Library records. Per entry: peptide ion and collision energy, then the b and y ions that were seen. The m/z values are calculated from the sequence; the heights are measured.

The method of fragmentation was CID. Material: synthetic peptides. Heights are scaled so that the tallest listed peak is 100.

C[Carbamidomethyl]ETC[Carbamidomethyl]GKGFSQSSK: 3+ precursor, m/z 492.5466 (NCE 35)
1) 147.113,1 = y1
2) 161.092,1 = y3(2+)
3) 225.121,1 = y4(2+)
4) 234.145,2 = y2
5) 268.637,2 = y5(2+)
6) 290.081,16 = b2
7) 321.177,6 = y3
8) 342.172,2 = y6(2+)
9) 370.682,4 = y7(2+)
10) 391.128,5 = b3
11) 397.152,2 = b7(2+)
12) 434.730,3 = y8(2+)
13) 449.235,13 = y4
14) 463.241,15 = y9(2+)
15) 470.686,9 = b8(2+)
16) 514.202,2 = b9(2+)
17) 536.267,18 = y5
18) 543.256,22 = y10(2+)
19) 551.159,2 = b4
20) 578.232,3 = b10(2+)
21) 593.780,100 = y11(2+)
22) 608.180,4 = b5
23) 621.748,1 = b11(2+)
24) 658.301,16 = y12(2+)
25) 683.336,10 = y6
26) 736.275,2 = b6
27) 740.357,16 = y7
28) 793.297,1 = b7
29) 868.452,1 = y8
30) 925.474,2 = y9
31) 940.365,1 = b8
32) 1027.397,1 = b9
33) 1155.456,1 = b10

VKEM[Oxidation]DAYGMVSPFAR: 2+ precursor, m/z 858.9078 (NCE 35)
1) 246.156,1 = y2
2) 357.213,9 = b3
3) 393.224,3 = y3
4) 404.213,2 = y7(2+)
5) 427.192,2 = b7(2+)
6) 432.723,1 = y8(2+)
7) 490.277,57 = y4
8) 504.249,5 = b4
9) 514.255,1 = y9(2+)
10) 521.223,2 = b9(2+)
11) 577.309,100 = y5
12) 607.287,4 = y11(2+)
13) 614.273,3 = b11(2+)
14) 619.276,39 = b5
15) 676.378,41 = y6
16) 680.805,4 = y12(2+)
17) 690.313,21 = b6
18) 736.333,4 = b13(2+)
19) 745.326,4 = y13(2+)
20) 771.852,7 = b14(2+)
21) 807.418,30 = y7
22) 809.374,45 = y14(2+)
23) 853.376,3 = b7
24) 864.440,49 = y8
25) 910.398,7 = b8
26) 1027.503,77 = y9
27) 1041.438,17 = b9
28) 1098.540,78 = y10
29) 1140.506,46 = b10
30) 1213.567,25 = y11
31) 1227.538,22 = b11
32) 1324.591,2 = b12
33) 1360.602,16 = y12
34) 1471.660,5 = b13
35) 1489.645,28 = y13
36) 1542.697,7 = b14

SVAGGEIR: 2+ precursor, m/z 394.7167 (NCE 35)
1) 175.119,11 = y1
2) 187.108,34 = b2
3) 258.145,9 = b3
4) 266.148,2 = y5(2+)
5) 288.203,3 = y2
6) 301.666,6 = y6(2+)
7) 315.166,3 = b4
8) 351.201,3 = y7(2+)
9) 372.188,3 = b5
10) 417.246,1 = y3
11) 474.267,6 = y4
12) 501.230,1 = b6
13) 531.289,17 = y5
14) 602.326,100 = y6
15) 614.314,1 = b7
16) 701.394,1 = y7

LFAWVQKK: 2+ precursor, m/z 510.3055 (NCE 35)
1) 147.113,1 = y1
2) 251.671,1 = y4(2+)
3) 261.160,29 = b2
4) 275.208,3 = y2
5) 332.197,11 = b3
6) 344.711,1 = y5(2+)
7) 380.229,36 = y6(2+)
8) 403.266,6 = y3
9) 437.253,1 = b7(2+)
10) 453.763,27 = y7(2+)
11) 502.335,23 = y4
12) 518.276,3 = b4
13) 617.345,4 = b5
14) 688.414,33 = y5
15) 745.403,3 = b6
16) 759.451,100 = y6
17) 873.498,4 = b7
18) 906.520,6 = y7

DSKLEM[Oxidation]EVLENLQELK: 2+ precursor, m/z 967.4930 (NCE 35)
1) 331.161,1 = b3
2) 389.239,5 = y3
3) 444.245,9 = b4
4) 517.298,8 = y4
5) 531.263,1 = b9(2+)
6) 543.314,1 = y9(2+)
7) 573.288,9 = b5
8) 630.382,9 = y5
9) 652.806,2 = b11(2+)
10) 681.353,1 = y11(2+)
11) 709.348,5 = b12(2+)
12) 720.323,5 = b6
13) 744.425,35 = y6
14) 773.377,2 = b13(2+)
15) 802.416,1 = y13(2+)
16) 837.898,10 = b14(2+)
17) 849.366,7 = b7
18) 866.464,18 = y14(2+)
19) 873.468,41 = y7
20) 894.440,5 = b15(2+)
21) 909.979,100 = y15(2+)
22) 948.434,15 = b8
23) 986.552,51 = y8
24) 1061.518,14 = b9
25) 1085.620,29 = y9
26) 1190.561,17 = b10
27) 1214.663,23 = y10
28) 1304.604,6 = b11
29) 1361.698,22 = y11
30) 1417.688,8 = b12
31) 1490.741,22 = y12
32) 1545.746,5 = b13
33) 1603.825,13 = y13
34) 1674.789,6 = b14
35) 1731.920,1 = y14
36) 1787.873,3 = b15

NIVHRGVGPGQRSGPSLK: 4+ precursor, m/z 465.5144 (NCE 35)
1) 147.113,1 = y1
2) 174.118,1 = y3(2+)
3) 226.466,1 = b6(3+)
4) 228.134,3 = b2
5) 251.155,1 = y5(2+)
6) 259.489,1 = b7(3+)
7) 260.197,1 = y2
8) 310.510,1 = y9(3+)
9) 310.685,1 = b5(2+)
10) 310.847,1 = b9(3+)
11) 327.203,1 = b3
12) 329.854,1 = b10(3+)
13) 339.196,1 = b6(2+)
14) 342.861,1 = y10(3+)
15) 347.229,1 = y3
16) 361.868,1 = y11(3+)
17) 372.540,1 = b11(3+)
18) 372.722,1 = y7(2+)
19) 388.730,1 = b7(2+)
20) 394.891,1 = y12(3+)
21) 417.241,1 = b8(2+)
22) 444.282,1 = y4
23) 465.767,1 = b9(2+)
24) 465.932,1 = y14(3+)
25) 494.278,1 = b10(2+)
26) 501.303,1 = y5
27) 511.618,14 = y15(3+)
28) 513.788,1 = y10(2+)
29) 533.954,1 = b16(3+)
30) 542.299,2 = y11(2+)
31) 544.641,100 = y16(3+)
32) 558.307,1 = b11(2+)
33) 571.648,2 = b17(3+)
34) 582.336,2 = y17(3+)
35) 588.335,1 = y6
36) 591.833,1 = y12(2+)
37) 620.344,1 = y13(2+)
38) 620.363,1 = b5
39) 636.358,1 = b12(2+)
40) 677.384,1 = b6
41) 698.394,1 = y14(2+)
42) 708.384,1 = b14(2+)
43) 744.436,1 = y7
44) 776.453,1 = b7
45) 800.427,1 = b16(2+)
46) 816.458,1 = y16(2+)
47) 833.474,1 = b8
48) 872.495,1 = y8
49) 987.548,1 = b10

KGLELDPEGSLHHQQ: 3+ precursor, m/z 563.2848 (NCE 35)
1) 186.124,1 = b2
2) 271.171,1 = b5(2+)
3) 275.130,6 = y4(2+)
4) 275.135,6 = y2
5) 299.208,1 = b3
6) 328.684,1 = b6(2+)
7) 331.672,2 = y5(2+)
8) 375.188,2 = y6(2+)
9) 377.211,2 = b7(2+)
10) 403.699,19 = y7(2+)
11) 412.194,9 = y3
12) 428.250,3 = b4
13) 441.732,1 = b8(2+)
14) 468.220,1 = y8(2+)
15) 470.243,2 = b9(2+)
16) 513.759,3 = b10(2+)
17) 516.747,100 = y9(2+)
18) 541.334,4 = b5
19) 549.253,18 = y4
20) 570.301,1 = b11(2+)
21) 574.260,3 = y10(2+)
22) 630.802,6 = y11(2+)
23) 638.830,12 = b12(2+)
24) 656.361,75 = b6
25) 662.337,5 = y5
26) 695.323,5 = y12(2+)
27) 707.360,28 = b13(2+)
28) 749.369,4 = y6
29) 751.865,5 = y13(2+)
30) 753.414,4 = b7
31) 771.389,52 = b14(2+)
32) 780.376,60 = y14(2+)
33) 806.390,15 = y7
34) 882.457,9 = b8
35) 935.433,2 = y8
36) 939.478,3 = b9
37) 1026.510,4 = b10
38) 1032.486,8 = y9
39) 1139.594,2 = b11
40) 1147.513,1 = y10
41) 1260.597,1 = y11
42) 1276.653,2 = b12
43) 1389.639,1 = y12
44) 1413.712,1 = b13

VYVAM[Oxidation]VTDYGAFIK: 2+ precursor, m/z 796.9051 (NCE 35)
1) 260.197,7 = y2
2) 263.139,15 = b2
3) 362.207,16 = b3
4) 407.211,20 = y7(2+)
5) 407.265,20 = y3
6) 433.245,8 = b4
7) 478.302,12 = y4
8) 507.269,2 = y9(2+)
9) 535.324,27 = y5
10) 580.280,26 = b5
11) 580.786,26 = y10(2+)
12) 616.305,19 = y11(2+)
13) 665.839,44 = y12(2+)
14) 679.348,42 = b6
15) 698.387,34 = y6
16) 747.371,21 = y13(2+)
17) 780.396,23 = b7
18) 813.414,23 = y7
19) 895.423,16 = b8
20) 914.462,100 = y8
21) 1013.530,53 = y9
22) 1058.486,18 = b9
23) 1115.508,11 = b10
24) 1160.566,39 = y10
25) 1186.545,20 = b11
26) 1231.603,58 = y11
27) 1330.671,25 = y12
28) 1333.613,15 = b12
29) 1446.697,17 = b13
30) 1493.734,1 = y13